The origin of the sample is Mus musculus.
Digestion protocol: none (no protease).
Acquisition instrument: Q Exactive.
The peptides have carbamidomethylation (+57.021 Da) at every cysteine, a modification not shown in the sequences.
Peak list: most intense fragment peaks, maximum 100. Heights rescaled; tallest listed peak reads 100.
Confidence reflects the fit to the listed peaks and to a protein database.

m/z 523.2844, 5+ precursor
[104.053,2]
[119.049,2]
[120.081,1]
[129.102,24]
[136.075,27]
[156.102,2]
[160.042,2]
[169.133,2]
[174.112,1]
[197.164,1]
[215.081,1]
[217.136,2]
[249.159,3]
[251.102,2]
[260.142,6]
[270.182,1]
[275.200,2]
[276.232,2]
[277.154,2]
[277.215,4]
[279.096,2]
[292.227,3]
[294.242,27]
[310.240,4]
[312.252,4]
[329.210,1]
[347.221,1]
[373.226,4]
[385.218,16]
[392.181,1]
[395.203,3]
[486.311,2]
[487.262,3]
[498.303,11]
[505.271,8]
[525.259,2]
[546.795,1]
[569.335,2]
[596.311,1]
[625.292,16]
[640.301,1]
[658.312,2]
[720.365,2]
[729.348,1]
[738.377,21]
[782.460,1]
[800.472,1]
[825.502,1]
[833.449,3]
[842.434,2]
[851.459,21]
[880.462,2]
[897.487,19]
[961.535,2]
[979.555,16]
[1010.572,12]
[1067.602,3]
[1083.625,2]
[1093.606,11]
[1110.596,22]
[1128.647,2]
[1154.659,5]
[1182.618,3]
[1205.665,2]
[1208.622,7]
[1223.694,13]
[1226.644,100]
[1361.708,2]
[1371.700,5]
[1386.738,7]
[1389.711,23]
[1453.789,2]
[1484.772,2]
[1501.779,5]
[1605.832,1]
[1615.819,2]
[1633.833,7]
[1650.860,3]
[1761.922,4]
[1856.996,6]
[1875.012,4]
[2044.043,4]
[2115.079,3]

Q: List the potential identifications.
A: RLDLAGRDLTDYLMKILTERGY 99%

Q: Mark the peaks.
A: 104.053: M immonium, 136.075: Y immonium, 249.159: int(YL-CO), 251.102: int(DY-CO), 260.142: int(MK), 277.154: int(YL), 279.096: int(DY), 373.226: int(LMK), 385.218: b3, 392.181: int(DYL), 395.203: y3, 486.311: int(LMKI), 498.303: b4, 546.795: y9-H2O++, 569.335: b5, 625.292: y5, 720.365: y6-H2O, 738.377: y6, 782.460: b7, 833.449: y7-H2O, 851.459: y7, 880.462: b8-NH3, 897.487: b8, 961.535: y8-H2O, 979.555: y8, 1010.572: b9, 1093.606: b10-H2O, 1110.596: y9, 1205.665: y10-H2O, 1226.644: b11, 1361.708: a12, 1371.700: b12-H2O, 1386.738: y11, 1389.711: b12, 1484.772: b13-H2O, 1501.779: y12, 1605.832: a14, 1615.819: b14-H2O, 1633.833: b14, 1761.922: b15, 1856.996: b16-H2O, 1875.012: b16, 2044.043: y17, 2115.079: y18

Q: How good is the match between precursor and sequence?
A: Compared with the calculated m/z (523.2831), the error amounts to +2.5 ppm.